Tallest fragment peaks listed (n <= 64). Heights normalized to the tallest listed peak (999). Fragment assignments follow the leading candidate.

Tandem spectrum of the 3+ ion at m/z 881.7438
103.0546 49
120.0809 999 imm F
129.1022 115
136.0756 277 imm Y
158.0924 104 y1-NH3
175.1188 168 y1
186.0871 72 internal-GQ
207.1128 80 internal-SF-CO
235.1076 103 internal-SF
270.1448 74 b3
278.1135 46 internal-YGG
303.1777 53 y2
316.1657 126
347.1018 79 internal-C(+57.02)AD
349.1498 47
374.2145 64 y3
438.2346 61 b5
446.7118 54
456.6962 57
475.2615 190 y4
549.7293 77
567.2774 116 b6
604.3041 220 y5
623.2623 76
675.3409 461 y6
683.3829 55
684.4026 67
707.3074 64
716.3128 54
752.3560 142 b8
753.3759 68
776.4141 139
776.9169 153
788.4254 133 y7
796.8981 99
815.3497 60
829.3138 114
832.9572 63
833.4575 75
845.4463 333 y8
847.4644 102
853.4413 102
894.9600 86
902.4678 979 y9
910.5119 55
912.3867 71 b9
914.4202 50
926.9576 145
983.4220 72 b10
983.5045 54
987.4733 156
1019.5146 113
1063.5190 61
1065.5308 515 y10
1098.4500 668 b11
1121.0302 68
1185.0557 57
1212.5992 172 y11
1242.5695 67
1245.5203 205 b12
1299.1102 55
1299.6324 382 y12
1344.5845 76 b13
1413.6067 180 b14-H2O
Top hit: TPAPAEGQC(+57.02)ADFVSFYGGLAETAQR
Confidence in the match: near certain
Elemental formula: C115H171N31O39S
Calculated monoisotopic mass: 2642.2071 Da
Error: +0.9 ppm
Matched intensity: 72%
Bonds covered: 20 of 24
Source protein: Malonyl-CoA decarboxylase, mitochondrial (MLYCD, O95822)
Neutral mass: 2642.210 Da
Order taken from the database: T1-A3, P4-A5, G7-Q8

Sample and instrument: This sample is of Homo sapiens origin. Experimental condition: material: right atrium biopsy; clinical group: mitral valve regurgitation; fraction: 9. Enzyme used for proteolysis: trypsin. Instrument: Q Exactive (fragmentation by HCD).